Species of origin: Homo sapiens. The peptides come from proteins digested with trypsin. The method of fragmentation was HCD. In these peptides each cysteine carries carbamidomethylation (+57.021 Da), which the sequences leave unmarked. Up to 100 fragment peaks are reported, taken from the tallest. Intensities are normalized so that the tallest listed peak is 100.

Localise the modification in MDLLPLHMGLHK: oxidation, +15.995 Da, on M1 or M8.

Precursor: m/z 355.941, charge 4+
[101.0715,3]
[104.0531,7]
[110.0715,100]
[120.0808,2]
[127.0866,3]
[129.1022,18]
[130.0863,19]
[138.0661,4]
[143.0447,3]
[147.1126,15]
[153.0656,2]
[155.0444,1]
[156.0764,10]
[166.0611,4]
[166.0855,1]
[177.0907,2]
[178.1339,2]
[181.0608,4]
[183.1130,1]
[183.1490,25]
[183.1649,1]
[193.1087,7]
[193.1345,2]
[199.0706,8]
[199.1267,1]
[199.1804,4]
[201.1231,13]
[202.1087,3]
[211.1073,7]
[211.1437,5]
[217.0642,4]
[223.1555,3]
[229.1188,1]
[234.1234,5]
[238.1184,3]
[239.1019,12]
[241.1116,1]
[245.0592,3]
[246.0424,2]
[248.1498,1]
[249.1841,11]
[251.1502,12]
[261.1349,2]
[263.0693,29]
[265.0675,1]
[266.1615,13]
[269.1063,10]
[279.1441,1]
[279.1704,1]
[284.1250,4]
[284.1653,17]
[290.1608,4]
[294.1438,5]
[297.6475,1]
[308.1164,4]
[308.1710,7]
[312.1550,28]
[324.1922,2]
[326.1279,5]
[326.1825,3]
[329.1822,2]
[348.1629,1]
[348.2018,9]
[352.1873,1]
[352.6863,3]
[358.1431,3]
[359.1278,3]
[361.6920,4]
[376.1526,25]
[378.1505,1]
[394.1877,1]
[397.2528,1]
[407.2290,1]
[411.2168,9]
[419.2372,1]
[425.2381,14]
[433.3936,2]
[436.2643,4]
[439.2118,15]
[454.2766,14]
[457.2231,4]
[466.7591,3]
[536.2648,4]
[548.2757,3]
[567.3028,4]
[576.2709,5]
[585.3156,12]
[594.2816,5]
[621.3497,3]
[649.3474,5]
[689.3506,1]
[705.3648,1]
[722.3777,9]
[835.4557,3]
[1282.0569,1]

Checked against b2 at 263.0693, b3 at 376.1526 and y11+++ at 425.2381: M1 fits, no fit for M8. The modification resides on M1; written in full, M(ox)DLLPLHMGLHK.

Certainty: 99%
Assigned peaks:
imm. H 110.0715
b2 263.0693
b3-CH4SO 312.1550
LP-CO internal 183.1490
b3 376.1526
y1-NH3 130.0863
y1-H2O 129.1022
y1 147.1126
LHMG internal 439.2118
y4 454.2766
y11+++ 425.2381
DL-CO internal 201.1231
y2-H2O 266.1615
y5 585.3156
LH internal 251.1502
HM internal 269.1063
y6 722.3777
PLH internal 348.2018
b2-CH4SO 199.0706
GLH internal 308.1710
imm. M 104.0531
LP internal 211.1437
HMG internal 326.1279
PLHMGL internal 649.3474
y6++ 361.6920
y4-H2O 436.2643
PLHMG internal 536.2648
y7 835.4557
y8++ 466.7591
b3-H2O 358.1431
b2-H2O 245.0592
LH-CO internal 223.1555
y3 397.2528
DL internal 229.1188
HM-CO internal 241.1116